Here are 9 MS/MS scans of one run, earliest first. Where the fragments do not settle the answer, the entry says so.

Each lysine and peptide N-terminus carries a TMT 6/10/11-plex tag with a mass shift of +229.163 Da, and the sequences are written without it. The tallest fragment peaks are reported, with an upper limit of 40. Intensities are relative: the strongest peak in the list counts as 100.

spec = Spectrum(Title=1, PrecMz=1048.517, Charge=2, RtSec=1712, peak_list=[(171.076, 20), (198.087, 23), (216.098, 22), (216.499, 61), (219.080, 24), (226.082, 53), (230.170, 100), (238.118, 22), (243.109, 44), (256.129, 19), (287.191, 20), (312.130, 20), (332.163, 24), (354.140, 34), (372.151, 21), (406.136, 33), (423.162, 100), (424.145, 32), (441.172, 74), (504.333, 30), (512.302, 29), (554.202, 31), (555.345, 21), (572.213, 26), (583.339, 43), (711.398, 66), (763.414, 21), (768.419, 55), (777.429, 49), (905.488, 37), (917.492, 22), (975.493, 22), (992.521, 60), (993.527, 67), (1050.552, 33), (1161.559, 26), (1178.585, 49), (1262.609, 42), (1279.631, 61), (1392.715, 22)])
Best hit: GPAGAQGPQGPTGLSGPTGEM (fairly confident)
Calculated monoisotopic mass: 2095.0207 Da
From protein: Type I collagen (A0A3G1ZIU1)
Peak labels:
mz,ion
230.170,tag ion
238.118,int GPT-H2O
256.129,int GPT
287.191,b(1)
512.302,b(4)
555.345,a(5)
583.339,b(5)
711.398,b(6)
768.419,b(7)
993.527,b(9)
1050.552,b(10)

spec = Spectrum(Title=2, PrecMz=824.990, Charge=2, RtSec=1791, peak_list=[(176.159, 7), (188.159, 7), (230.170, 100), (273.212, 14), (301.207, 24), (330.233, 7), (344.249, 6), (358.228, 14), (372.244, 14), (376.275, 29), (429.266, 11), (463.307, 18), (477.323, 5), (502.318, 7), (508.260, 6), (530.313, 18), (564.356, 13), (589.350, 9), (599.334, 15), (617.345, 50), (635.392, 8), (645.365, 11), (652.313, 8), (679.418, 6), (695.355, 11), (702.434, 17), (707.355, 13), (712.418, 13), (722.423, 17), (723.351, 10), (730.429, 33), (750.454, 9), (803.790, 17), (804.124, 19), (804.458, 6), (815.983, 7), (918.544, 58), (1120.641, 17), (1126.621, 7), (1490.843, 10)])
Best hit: AAGTSIPVSATSK with an M+1 precursor (confident)
Calculated monoisotopic mass: 1646.9609 Da
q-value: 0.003
From protein: Acetylcholine binding protein 1 (B5KGU8)
Peak labels:
mz,ion
230.170,tag ion
273.212,a(1)
301.207,b(1)
344.249,a(2)
372.244,b(2)
376.275,y(1)
429.266,b(3)
463.307,y(2)
502.318,a(4)
530.313,b(4)
564.356,y(3)
589.350,a(5)
599.334,b(5)-H2O
617.345,b(5)
635.392,y(4)
702.434,a(6)
712.418,b(6)-H2O
722.423,y(5)
730.429,b(6)
804.458,y(6)-NH3
918.544,y(7)

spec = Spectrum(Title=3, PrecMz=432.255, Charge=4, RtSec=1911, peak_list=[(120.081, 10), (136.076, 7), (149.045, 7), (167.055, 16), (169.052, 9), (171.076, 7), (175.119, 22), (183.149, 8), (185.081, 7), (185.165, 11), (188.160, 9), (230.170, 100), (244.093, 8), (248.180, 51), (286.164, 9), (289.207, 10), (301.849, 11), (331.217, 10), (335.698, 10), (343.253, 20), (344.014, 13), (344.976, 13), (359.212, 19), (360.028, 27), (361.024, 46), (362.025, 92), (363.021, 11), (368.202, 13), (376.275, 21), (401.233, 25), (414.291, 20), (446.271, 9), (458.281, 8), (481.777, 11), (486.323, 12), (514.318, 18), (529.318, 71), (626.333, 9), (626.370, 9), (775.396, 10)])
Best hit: LADPLIVHRPAHAS (leaning)
Peak labels:
mz,ion
230.170,tag ion
343.253,b(1)
414.291,b(2)
529.318,b(3)
626.370,b(4)
775.396,y(7)

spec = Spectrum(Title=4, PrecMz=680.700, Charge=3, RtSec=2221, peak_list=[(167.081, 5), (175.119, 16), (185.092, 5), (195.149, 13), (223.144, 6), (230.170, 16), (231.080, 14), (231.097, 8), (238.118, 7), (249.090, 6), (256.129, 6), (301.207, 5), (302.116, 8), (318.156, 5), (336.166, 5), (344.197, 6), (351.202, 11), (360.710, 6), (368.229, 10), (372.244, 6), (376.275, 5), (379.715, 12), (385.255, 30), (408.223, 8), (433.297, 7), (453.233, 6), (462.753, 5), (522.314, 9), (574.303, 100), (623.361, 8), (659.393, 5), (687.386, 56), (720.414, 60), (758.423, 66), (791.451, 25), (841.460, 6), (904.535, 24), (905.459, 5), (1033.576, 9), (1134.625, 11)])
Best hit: AASDIAM(+15.99)TELAPTHPIR with an M+1 precursor (confident)
Calculated monoisotopic mass: 2038.0720 Da
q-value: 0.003
From protein: 14-3-3 protein epsilon (A0A977THL8)
Peak labels:
mz,ion
175.119,y(1)
230.170,tag ion
231.080,int M(+15.99)T-H2O
231.097,int TE
249.090,int M(+15.99)T
301.207,b(1)
318.156,int PTH-H2O
336.166,int PTH
360.710,y(6) 2+
368.229,y(3)-NH3
372.244,b(2)
385.255,y(3)
522.314,y(4)
574.303,b(4)
623.361,y(5)
659.393,a(5)
687.386,b(5)
720.414,y(6)
758.423,b(6)
791.451,y(7)
841.460,b(7)-CH4SO
904.535,y(8)
905.459,b(7)
1033.576,y(9)
1134.625,y(10)

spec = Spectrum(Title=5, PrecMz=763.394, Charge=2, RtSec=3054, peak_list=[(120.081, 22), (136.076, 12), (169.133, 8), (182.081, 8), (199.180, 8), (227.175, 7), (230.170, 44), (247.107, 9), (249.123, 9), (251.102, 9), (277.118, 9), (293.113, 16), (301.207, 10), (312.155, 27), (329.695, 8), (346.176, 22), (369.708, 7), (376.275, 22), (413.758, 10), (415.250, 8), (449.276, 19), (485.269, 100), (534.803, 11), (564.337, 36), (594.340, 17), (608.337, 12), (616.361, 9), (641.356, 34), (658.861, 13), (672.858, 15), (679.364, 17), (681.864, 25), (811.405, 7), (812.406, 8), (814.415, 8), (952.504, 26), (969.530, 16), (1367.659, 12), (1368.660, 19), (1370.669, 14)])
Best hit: ANSRPVDVFEY (confident)
Calculated monoisotopic mass: 1524.7775 Da
From protein: Hemocyanin type 1 (A0A7R6RYX0)
Peak labels:
mz,ion
120.081,Imm-F
136.076,Imm-Y
182.081,y(1)
230.170,tag ion
249.123,int FE-CO
277.118,int FE
293.113,y(2)-H2O
301.207,b(1)
312.155,int PVD
369.708,b(5)-NH3 2+
415.250,b(2)
485.269,b(7) 2+
534.803,b(8) 2+
608.337,b(9) 2+
641.356,b(4)-NH3
672.858,b(10) 2+
952.504,b(7)-NH3
969.530,b(7)

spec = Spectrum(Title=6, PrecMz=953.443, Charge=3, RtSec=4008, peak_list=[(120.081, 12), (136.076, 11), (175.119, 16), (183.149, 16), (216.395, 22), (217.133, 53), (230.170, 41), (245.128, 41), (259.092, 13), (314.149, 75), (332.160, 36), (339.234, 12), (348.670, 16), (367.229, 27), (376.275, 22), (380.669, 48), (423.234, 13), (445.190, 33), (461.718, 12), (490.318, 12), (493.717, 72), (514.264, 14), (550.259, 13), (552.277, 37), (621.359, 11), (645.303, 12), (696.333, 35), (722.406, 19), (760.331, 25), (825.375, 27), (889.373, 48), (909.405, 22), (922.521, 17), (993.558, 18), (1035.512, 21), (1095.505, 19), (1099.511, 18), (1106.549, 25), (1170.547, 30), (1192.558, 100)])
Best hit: HM(+15.99)MDEPLAPFSYPSVNQDEFTR with an M+2 precursor (fairly confident); or HMM(+15.99)DEPLAPFSYPSVNQDEFTR with an M+2 precursor (doubtful)
Same sequence; the site is what is uncertain.
Calculated monoisotopic mass: 2855.3098 Da
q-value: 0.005
From protein: Hemocyanin type 2 (A0A7R6MNQ8)
Peak labels, assuming the first:
mz,ion
120.081,Imm-F
136.076,Imm-Y
175.119,y(1)
217.133,int PF-CO
230.170,tag ion
245.128,int PF
314.149,b(3)-H2O 2+
332.160,int PFS
339.234,a(1)
367.229,b(1)
380.669,b(4) 2+
423.234,y(3)
445.190,b(5) 2+
493.717,b(6) 2+
514.264,b(2)
550.259,b(7) 2+
552.277,y(4)
645.303,b(3)
696.333,b(4)-CH4SO
760.331,b(4)
825.375,b(5)-CH4SO
889.373,b(5)
909.405,y(7)
1035.512,b(7)-CH4SO
1095.505,y(9)
1099.511,b(7)
1106.549,b(8)-CH4SO
1170.547,b(8)
1192.558,y(10)

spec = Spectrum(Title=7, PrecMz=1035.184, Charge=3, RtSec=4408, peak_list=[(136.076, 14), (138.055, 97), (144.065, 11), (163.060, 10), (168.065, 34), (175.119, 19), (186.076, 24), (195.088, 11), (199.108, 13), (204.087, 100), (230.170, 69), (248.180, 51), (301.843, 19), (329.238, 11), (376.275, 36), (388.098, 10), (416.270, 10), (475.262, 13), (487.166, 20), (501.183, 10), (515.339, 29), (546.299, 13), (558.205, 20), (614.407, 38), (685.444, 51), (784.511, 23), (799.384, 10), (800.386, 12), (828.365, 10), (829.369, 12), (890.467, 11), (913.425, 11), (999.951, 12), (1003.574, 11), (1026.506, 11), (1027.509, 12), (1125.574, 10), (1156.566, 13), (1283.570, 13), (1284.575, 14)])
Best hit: YQYDNLVFHGHTIPELDHM(+15.99)LEER with an M+2 precursor (tentative); or YQYDNLVFHGHTIP(+15.99)ELDHMLEER with an M+2 precursor (doubtful)
Same sequence; the site is what is uncertain.
Peak labels, assuming the first:
mz,ion
136.076,Imm-Y
175.119,y(1)
230.170,tag ion
799.384,b(4)
800.386,b(4) isotope
913.425,b(5)
1026.506,b(6)
1027.509,b(6) isotope
1125.574,b(7)
1284.575,y(10)

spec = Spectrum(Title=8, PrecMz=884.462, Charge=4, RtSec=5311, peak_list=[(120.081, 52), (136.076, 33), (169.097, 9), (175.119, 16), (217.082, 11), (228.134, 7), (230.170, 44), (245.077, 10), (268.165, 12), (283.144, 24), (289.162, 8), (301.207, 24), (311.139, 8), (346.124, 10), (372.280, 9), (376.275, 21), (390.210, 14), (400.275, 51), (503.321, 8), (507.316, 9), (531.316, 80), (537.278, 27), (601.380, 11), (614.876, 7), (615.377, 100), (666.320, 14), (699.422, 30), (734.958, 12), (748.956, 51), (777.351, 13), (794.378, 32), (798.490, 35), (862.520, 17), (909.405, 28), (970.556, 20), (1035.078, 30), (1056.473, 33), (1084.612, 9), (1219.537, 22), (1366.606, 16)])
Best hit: AVMPPFKPAVVQTDEVFYFDQEFTNR with an M+1 precursor (confident)
Calculated monoisotopic mass: 3532.8107 Da
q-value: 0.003
From protein: non-specific serine/threonine protein kinase (S6K, A0A8F5XZH4)
Peak labels:
mz,ion
120.081,Imm-F
136.076,Imm-Y
169.097,int PA
175.119,y(1)
217.082,int TD
228.134,int VQ
230.170,tag ion
245.077,int DE
268.165,int PAV
283.144,int FY-CO
289.162,y(2)
301.207,b(1)
311.139,int FY
346.124,int TDE
372.280,a(2)
390.210,y(3)
400.275,b(2)
503.321,a(3)
531.316,b(3)
537.278,y(4)
615.377,b(7) 2+
666.320,y(5)
699.422,b(9) 2+
748.956,b(10) 2+
777.351,y(6)-NH3
794.378,y(6)
798.490,b(11) 2+
862.520,b(12) 2+
909.405,y(7)
970.556,b(14) 2+
1035.078,b(15) 2+
1056.473,y(8)
1084.612,b(16) 2+
1219.537,y(9)
1366.606,y(10)

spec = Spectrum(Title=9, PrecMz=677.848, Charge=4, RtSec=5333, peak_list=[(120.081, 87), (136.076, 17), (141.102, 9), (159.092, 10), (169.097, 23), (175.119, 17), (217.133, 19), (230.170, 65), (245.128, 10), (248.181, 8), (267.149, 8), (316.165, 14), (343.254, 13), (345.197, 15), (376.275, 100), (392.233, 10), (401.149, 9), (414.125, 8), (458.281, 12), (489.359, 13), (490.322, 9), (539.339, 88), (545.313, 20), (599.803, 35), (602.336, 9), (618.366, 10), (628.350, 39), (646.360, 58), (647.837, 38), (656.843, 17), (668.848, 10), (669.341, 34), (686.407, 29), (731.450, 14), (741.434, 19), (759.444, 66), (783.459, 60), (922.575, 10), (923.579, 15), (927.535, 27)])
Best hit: DLSTLPAFFSDASN(+0.98)NNPFYK with an M+1 precursor (doubtful); or DLSTLPAFFSDASNNN(+0.98)PFYK with an M+1 precursor (doubtful); or DLSTLPAFFSDASNN(+0.98)NPFYK with an M+1 precursor (doubtful)
From protein: Hemocyanin type 2 (A0A7R6MNQ8)
Peak labels, assuming the first:
mz,ion
120.081,Imm-F
136.076,Imm-Y
141.102,int PA-CO
169.097,int PA
217.133,int PF-CO
230.170,tag ion
245.128,int PF
316.165,int PAF
345.197,b(1)
376.275,y(1)
392.233,y(4) 2+
458.281,b(2)
539.339,y(2)
545.313,b(3)
618.366,a(4)
628.350,b(4)-H2O
646.360,b(4)
686.407,y(3)
731.450,a(5)
741.434,b(5)-H2O
759.444,b(5)
783.459,y(4)
927.535,b(7)

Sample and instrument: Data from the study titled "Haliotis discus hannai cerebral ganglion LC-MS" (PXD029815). Species: Haliotis discus hannai. Sample details: run type: fraction series; material: cerebral ganglion; time of day: 00:00 (group D) and 12:00 (group L) mixed in TMT set. The digestion used trypsin. Instrument and fragmentation method: LTQ FT, HCD.